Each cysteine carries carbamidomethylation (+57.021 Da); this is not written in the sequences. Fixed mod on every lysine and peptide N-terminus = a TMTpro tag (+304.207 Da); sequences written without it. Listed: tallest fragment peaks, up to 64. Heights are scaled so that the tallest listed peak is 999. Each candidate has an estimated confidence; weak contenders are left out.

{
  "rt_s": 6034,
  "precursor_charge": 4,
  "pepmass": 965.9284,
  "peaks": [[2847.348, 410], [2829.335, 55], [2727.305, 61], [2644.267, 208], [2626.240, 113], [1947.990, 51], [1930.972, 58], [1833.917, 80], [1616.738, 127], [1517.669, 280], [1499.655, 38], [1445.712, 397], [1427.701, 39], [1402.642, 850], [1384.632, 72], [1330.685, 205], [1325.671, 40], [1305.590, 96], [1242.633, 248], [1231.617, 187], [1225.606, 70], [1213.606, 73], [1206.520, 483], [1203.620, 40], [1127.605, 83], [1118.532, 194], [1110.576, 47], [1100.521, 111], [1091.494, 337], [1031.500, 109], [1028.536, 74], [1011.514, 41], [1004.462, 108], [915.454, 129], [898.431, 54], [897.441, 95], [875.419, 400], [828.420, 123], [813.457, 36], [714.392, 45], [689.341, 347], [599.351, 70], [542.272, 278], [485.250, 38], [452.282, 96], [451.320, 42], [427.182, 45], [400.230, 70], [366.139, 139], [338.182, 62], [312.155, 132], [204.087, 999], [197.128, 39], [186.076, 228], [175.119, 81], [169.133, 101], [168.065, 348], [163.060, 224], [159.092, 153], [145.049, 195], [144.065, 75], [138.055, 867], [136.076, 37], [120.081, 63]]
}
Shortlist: {"FFNDSIVDPVDSEWFGFYR with an N-glycan of about 1216 Da, composition not settled": 0.90}
Ions assigned: 175.119 y1, 338.182 y2, 485.250 y3, 542.272 y4, 689.341 y5, 875.419 y6, 1004.462 y7, 1091.494 y8, 1206.520 y9, 1305.590 y10, 1402.642 y11, 1517.669 y12, 1616.738 y13, 452.282 b1, 599.351 b2, 828.420 b4, 915.454 b5, 1028.536 b6, 1127.605 b7, 1242.633 b8, 1384.632 y11-H2O, 1499.655 y12-H2O, 897.441 b5-H2O, 898.431 b5-NH3, 1011.514 b6-NH3, 1110.576 b7-NH3, 1225.606 b8-NH3, 138.055 oxonium HexNAc fragment, 144.065 oxonium HexNAc fragment, 168.065 oxonium HexNAc-2H2O, 186.076 oxonium HexNAc-H2O, 204.087 oxonium HexNAc, 366.139 oxonium HexHexNAc, 2644.267 Y0, 2847.348 Y1, 169.133 internal PV-CO, 197.128 internal PV, 312.155 internal VDP, 427.182 internal DPVD, 120.081 immonium F, 136.076 immonium Y, 159.092 immonium W

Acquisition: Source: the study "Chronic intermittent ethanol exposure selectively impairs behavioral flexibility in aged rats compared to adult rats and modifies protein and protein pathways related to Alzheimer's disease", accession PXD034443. Source organism: Rattus norvegicus. Experimental condition: material: hippocampus; time: aged (70 weeks old at start); tmt mix: ethanol gavage and water gavage rats; fraction: 2. The protease here was trypsin. Acquisition instrument: Q Exactive HF.